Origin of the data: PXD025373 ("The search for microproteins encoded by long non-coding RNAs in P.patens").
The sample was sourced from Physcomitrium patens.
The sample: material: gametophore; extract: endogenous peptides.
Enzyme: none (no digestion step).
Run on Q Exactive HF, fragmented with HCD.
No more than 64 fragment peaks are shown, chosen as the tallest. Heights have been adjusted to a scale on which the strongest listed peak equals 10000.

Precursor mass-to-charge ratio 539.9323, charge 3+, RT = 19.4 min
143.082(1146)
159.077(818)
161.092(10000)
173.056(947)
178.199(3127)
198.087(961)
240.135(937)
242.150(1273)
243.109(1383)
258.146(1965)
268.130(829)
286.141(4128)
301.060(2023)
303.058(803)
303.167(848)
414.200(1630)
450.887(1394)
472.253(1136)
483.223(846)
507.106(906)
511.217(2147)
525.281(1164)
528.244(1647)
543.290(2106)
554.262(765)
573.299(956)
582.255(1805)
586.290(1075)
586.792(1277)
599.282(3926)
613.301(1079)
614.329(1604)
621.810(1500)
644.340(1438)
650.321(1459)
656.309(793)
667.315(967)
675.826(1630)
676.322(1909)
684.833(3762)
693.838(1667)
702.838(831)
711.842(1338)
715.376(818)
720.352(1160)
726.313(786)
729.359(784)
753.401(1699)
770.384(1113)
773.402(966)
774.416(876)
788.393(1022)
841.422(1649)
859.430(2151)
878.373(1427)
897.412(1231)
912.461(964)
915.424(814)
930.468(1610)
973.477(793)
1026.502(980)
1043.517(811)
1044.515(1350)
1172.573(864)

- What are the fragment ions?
  143.08 y(2)-H2O
159.08 int(SA)
161.09 y(2)
173.06 b(2)
242.15 int(LQ)
243.11 int(QN)
258.15 a(3)
268.13 b(3)-H2O
286.14 b(3)
414.20 b(4)
511.22 b(5)-NH3
528.24 b(5)
582.26 b(6)-NH3
586.29 b(12)(2+)
586.79 b(12)(2+) M+1
599.28 b(6)
613.30 b(13)-NH3(2+)
621.81 b(13)(2+)
650.32 b(14)(2+)
656.31 b(7)
684.83 b(15)-H2O(2+)
693.84 b(15)(2+)
720.35 b(16)-H2O(2+)
726.31 b(8)-NH3
729.36 b(16)(2+)
774.42 y(9)
897.41 b(10)-H2O
915.42 b(10)
1026.50 b(11)-NH3
1043.52 b(11)

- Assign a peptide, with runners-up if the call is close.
  DGLQNAGSTAKQAGSAAA
Assignment confidence: near certain
Alternative assignments: none close

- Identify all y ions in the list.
  y2 and y9.

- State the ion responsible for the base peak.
  The annotation at m/z 161.092 is y(2), which stands for the last 2 residues (AA), charge 1+.